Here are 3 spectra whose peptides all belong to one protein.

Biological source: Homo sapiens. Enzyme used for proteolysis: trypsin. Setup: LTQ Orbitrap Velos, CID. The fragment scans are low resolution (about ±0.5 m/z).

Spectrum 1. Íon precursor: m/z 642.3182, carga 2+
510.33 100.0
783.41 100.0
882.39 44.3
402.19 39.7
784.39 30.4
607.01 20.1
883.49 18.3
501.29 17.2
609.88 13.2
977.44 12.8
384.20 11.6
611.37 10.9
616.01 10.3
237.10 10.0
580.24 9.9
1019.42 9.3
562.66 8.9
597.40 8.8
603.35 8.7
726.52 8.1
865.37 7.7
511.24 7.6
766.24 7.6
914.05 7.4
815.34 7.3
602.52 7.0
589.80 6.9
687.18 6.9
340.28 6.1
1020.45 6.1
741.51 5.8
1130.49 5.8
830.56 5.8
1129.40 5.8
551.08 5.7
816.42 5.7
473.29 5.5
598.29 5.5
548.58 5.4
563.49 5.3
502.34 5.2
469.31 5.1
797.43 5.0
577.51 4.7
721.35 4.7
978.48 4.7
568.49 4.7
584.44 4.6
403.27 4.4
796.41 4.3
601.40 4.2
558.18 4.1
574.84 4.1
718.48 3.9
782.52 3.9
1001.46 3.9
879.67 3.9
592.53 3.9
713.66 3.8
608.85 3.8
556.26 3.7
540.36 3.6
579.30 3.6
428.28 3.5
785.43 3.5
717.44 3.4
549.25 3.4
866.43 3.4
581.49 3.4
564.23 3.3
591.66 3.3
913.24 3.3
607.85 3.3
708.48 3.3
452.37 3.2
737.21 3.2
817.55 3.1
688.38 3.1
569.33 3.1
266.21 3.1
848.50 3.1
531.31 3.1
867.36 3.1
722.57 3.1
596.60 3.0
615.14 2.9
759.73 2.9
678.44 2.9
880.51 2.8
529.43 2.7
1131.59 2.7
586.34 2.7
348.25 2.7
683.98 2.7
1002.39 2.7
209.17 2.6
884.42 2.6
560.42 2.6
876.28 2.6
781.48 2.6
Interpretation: TYHVGEQWQK[+8.0142], probability 99%
Fragment ions:
* 469.31 = y_3
* 597.40 = y_4
* 726.52 = y_5
* 783.41 = y_6
* 882.39 = y_7
* 1019.42 = y_8
* 510.33 = y_8²⁺
* 402.19 = b_3
* 501.29 = b_4
* 558.18 = b_5
* 687.18 = b_6
* 815.34 = b_7
* 1129.40 = b_9
* 266.21 = y_2-NH3
* 580.24 = y_4-NH3
* 384.20 = b_3-H2O
* 540.36 = b_5-H2O
* 797.43 = b_7-H2O
* 237.10 = a_2
* 473.29 = a_4
* 403.27 = b_3 isotope
* 502.34 = b_4 isotope
* 784.39 = y_6 isotope
* 883.49 = y_7 isotope
* 1020.45 = y_8 isotope

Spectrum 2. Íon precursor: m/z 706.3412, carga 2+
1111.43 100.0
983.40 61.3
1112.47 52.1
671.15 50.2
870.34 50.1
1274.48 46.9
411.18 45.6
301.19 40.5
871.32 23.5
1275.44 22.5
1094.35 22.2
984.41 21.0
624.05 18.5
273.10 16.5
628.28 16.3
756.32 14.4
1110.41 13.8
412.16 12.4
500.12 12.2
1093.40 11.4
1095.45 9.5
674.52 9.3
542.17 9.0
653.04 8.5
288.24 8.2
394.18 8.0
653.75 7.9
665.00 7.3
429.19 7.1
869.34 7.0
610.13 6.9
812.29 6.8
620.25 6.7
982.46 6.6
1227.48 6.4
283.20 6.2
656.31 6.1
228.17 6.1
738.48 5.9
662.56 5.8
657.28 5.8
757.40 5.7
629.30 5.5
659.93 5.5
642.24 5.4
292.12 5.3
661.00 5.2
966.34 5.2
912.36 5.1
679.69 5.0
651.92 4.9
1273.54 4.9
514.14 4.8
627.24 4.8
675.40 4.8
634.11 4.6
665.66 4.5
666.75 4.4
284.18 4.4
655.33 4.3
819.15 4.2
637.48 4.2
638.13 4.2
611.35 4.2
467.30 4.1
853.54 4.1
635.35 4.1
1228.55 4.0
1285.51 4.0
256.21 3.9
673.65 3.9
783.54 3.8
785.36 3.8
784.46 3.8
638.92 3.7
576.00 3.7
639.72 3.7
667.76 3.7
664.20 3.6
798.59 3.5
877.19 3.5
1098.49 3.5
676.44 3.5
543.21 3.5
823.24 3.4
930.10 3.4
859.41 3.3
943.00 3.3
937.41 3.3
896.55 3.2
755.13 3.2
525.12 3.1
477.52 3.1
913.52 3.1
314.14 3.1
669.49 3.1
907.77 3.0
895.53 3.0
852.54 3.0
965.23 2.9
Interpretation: HYQINQQWER[+10.0083], probability 99%
Fragment ions:
* 314.14 = y_2
* 500.12 = y_3
* 628.28 = y_4
* 756.32 = y_5
* 870.34 = y_6
* 983.40 = y_7
* 1111.43 = y_8
* 1274.48 = y_9
* 301.19 = b_2
* 429.19 = b_3
* 542.17 = b_4
* 656.31 = b_5
* 912.36 = b_7
* 1098.49 = b_8
* 1227.48 = b_9
* 966.34 = y_7-NH3
* 1093.40 = y_8-H2O
* 1094.35 = y_8-NH3
* 411.18 = b_3-H2O
* 525.12 = b_4-NH3
* 273.10 = a_2
* 514.14 = a_4
* 543.21 = b_4 isotope
* 629.30 = y_4 isotope
* 757.40 = y_5 isotope
* 871.32 = y_6 isotope
* 913.52 = b_7 isotope
* 984.41 = y_7 isotope
* 1095.45 = y_8-NH3 isotope
* 1112.47 = y_8 isotope
* 1228.55 = b_9 isotope
* 1275.44 = y_9 isotope

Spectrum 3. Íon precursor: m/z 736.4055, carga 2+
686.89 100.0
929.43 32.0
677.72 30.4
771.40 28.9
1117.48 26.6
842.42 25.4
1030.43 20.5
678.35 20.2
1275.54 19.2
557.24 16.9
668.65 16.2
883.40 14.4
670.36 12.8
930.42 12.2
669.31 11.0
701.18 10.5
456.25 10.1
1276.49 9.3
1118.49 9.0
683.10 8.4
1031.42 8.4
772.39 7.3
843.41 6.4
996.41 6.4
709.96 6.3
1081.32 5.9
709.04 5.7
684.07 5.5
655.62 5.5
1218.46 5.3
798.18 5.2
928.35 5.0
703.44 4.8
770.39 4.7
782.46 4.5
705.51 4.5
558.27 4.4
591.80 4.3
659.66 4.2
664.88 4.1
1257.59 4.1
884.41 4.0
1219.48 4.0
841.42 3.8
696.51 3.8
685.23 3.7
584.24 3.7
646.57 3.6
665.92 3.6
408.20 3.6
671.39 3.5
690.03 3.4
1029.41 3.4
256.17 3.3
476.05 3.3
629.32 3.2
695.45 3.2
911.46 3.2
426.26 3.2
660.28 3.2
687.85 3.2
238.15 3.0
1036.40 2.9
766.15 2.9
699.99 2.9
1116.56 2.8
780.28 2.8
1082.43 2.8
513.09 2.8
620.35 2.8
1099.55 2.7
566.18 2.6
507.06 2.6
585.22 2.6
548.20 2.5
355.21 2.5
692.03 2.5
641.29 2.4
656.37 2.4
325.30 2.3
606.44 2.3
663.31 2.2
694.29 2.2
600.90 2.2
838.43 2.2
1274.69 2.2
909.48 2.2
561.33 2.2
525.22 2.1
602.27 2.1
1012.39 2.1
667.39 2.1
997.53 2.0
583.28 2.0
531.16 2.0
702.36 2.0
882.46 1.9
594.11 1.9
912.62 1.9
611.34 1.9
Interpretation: VPGTSTSATLTGLTR[+10.0083], probability 99%
Fragment ions:
* 456.25 = y_4
* 557.24 = y_5
* 670.36 = y_6
* 771.40 = y_7
* 842.42 = y_8
* 929.43 = y_9
* 1030.43 = y_10
* 1117.48 = y_11
* 1275.54 = y_13
* 686.89 = y_14²⁺
* 355.21 = b_4
* 701.18 = b_8
* 911.46 = y_9-H2O
* 1099.55 = y_11-H2O
* 1257.59 = y_13-H2O
* 677.72 = y_14-H2O²⁺
* 525.22 = b_6-H2O
* 683.10 = b_8-H2O
* 602.27 = a_7
* 558.27 = y_5 isotope
* 671.39 = y_6 isotope
* 702.36 = b_8 isotope
* 772.39 = y_7 isotope
* 843.41 = y_8 isotope
* 912.62 = y_9-H2O isotope
* 930.42 = y_9 isotope
* 1031.42 = y_10 isotope
* 1118.49 = y_11 isotope
* 1276.49 = y_13 isotope

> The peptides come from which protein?
Fibronectin (FN1, P02751).